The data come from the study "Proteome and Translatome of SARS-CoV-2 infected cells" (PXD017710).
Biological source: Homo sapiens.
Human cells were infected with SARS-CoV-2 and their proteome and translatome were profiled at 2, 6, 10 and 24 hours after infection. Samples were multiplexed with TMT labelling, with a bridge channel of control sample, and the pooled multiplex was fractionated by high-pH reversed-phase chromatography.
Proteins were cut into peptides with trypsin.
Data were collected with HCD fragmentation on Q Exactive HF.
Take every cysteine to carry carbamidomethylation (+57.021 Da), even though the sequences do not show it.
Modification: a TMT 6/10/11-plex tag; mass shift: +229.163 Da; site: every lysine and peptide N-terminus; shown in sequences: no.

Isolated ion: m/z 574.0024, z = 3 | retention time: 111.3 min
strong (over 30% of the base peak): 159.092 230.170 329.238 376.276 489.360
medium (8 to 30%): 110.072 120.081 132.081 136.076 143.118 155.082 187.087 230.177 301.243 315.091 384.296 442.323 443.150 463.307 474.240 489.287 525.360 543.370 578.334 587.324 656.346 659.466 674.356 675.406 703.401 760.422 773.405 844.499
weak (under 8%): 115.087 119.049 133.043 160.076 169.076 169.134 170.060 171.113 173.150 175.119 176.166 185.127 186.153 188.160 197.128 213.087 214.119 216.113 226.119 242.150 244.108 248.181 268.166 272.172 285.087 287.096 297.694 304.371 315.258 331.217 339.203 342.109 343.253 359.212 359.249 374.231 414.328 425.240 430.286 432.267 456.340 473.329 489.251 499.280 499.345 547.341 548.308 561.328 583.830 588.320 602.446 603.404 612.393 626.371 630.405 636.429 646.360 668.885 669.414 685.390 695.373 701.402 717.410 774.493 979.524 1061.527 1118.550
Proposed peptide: VITCGWDGLIK (high)
PTMs: only the fixed ones | Precursor error: +3.4 ppm | Intensity explained: 51% | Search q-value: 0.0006 | Protein: Pre-mRNA-processing factor 17 (CDC40, O60508)
Assigned peaks:
376.276: y1
489.360: y2
602.446: y3
659.466: y4
774.493: y5
329.238: b1
442.323: b2
543.370: b3
703.401: b4
760.422: b5
1061.527: b7
1118.550: b8
359.249: y1-NH3
525.360: b3-H2O
685.390: b4-H2O
301.243: a1
414.328: a2
675.406: a4
143.118: internal-GL-CO
171.113: internal-GL
216.113: internal-GW-CO
244.108: internal-GW
133.043: immonium C(cam)
159.092: immonium W
230.170: intact tag